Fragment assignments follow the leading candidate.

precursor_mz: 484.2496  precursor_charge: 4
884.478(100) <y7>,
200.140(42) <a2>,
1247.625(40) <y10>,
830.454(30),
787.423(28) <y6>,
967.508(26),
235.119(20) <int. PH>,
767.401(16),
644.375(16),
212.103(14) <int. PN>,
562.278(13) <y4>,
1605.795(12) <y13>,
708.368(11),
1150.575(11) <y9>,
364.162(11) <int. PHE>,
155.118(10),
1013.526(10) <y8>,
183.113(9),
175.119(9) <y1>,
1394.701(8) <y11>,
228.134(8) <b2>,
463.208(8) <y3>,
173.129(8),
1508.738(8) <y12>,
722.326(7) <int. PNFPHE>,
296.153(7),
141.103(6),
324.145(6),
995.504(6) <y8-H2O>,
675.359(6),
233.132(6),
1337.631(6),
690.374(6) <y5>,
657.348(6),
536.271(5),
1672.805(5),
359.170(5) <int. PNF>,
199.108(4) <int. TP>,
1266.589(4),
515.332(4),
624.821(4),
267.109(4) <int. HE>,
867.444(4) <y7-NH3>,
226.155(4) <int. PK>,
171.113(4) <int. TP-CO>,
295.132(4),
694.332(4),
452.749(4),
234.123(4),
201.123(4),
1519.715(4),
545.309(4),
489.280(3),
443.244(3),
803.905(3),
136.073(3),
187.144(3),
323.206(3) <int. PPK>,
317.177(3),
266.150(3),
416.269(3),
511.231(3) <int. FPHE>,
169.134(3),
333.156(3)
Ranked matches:
* NITPNFPHEPPKVQC(+57.02)R (prob. 99%)
Mods: carbamidomethylation on C15
Molecular formula: C85H132N26O24S
Mass error: +3.3 ppm
Cleavages seen: 13 of 15
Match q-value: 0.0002

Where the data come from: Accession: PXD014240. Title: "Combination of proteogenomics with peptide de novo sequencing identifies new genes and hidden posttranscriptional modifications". Species sampled: Sordaria macrospora. Sample details: strain: R19027 (wild type); genotype: wild type; genome: PRJNA391581; material: mycelium; time: 7 days; medium: BMM liquid medium; method: trypsin digestion, pH 8. Protein digestion was performed with trypsin.